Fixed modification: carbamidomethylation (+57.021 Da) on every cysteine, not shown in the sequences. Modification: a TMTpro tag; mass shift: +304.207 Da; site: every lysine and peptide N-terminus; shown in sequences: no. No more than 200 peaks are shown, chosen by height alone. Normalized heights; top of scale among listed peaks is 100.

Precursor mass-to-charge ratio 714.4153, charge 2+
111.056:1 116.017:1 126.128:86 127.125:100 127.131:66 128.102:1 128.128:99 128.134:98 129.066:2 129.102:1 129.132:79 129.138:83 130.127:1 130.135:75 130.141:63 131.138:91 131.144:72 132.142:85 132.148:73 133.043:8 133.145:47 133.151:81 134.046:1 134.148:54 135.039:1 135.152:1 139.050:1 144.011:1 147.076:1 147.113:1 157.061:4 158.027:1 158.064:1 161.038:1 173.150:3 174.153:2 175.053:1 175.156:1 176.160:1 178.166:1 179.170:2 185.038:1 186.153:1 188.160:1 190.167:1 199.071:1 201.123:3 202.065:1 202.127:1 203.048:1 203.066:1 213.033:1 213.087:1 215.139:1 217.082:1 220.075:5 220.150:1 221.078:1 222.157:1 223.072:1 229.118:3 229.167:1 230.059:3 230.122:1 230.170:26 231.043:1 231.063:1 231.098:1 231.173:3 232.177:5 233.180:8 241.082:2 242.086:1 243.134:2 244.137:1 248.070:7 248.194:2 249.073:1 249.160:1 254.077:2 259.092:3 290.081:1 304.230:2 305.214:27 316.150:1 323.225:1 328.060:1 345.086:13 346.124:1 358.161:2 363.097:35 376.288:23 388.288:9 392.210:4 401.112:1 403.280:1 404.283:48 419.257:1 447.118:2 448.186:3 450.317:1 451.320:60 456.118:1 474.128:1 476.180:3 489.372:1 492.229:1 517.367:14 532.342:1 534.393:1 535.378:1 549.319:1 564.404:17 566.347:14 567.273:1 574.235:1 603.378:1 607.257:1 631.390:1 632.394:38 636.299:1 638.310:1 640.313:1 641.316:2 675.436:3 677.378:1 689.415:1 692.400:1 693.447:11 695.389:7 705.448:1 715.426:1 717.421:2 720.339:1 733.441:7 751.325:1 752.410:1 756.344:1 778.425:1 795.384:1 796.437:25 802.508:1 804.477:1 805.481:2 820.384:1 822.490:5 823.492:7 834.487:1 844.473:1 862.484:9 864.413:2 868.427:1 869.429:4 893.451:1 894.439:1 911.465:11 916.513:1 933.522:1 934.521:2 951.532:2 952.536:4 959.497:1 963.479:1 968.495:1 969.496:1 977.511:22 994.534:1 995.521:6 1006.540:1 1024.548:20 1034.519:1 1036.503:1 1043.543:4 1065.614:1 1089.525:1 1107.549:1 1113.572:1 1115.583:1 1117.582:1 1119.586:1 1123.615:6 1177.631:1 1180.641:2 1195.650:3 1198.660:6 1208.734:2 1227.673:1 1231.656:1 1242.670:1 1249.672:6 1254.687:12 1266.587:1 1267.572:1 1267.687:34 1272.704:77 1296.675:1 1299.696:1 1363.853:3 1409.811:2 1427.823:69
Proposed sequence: VLDTEDK [very strong, 99%]
Modifications: only the fixed ones; Formula: C50[13C]14H108N10[15N]4O21; Calculated monoisotopic mass: 1426.8165 Da; Precursor mass error: -0.3 ppm; Measured neutral mass: 1426.816 Da; Order not fixed by the main ion series: none
Interpreted peaks: 451.320 [y1], 566.347 [y2], 695.389 [y3], 796.437 [y4], 911.465 [y5], 1024.548 [y6], 404.283 [b1], 517.367 [b2], 632.394 [b3], 733.441 [b4], 862.484 [b5], 977.511 [b6], 549.319 [y2-NH3], 677.378 [y3-H2O], 778.425 [y4-H2O], 893.451 [y5-H2O], 894.439 [y5-NH3], 1006.540 [y6-H2O], 844.473 [b5-H2O], 959.497 [b6-H2O], 376.288 [a1], 489.372 [a2], 705.448 [a4], 834.487 [a5], 1427.823 [precursor], 346.124 [int(DTE)], 305.214 [tag ion], 126.128 [reporter ion], 127.125 [reporter ion], 127.131 [reporter ion], 128.128 [reporter ion], 128.134 [reporter ion], 129.132 [reporter ion], 129.138 [reporter ion], 130.127 [reporter ion], 130.135 [reporter ion], 130.141 [reporter ion], 131.138 [reporter ion], 131.144 [reporter ion], 132.142 [reporter ion], 132.148 [reporter ion], 133.145 [reporter ion], 133.151 [reporter ion], 134.148 [reporter ion], 135.152 [reporter ion]

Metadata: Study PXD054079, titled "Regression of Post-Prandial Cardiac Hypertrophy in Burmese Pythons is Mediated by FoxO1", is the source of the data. Species of origin: Python bivittatus. The sample: material: heart ventricle tissue; mixed: pooled feeding timepoints (TMT multiplex). Enzymatic digestion was performed using trypsin. Mass spectrometer: Q Exactive HF-X. Multiply charged fragments may be listed at their singly charged m/z, since the data were charge-deconvoluted.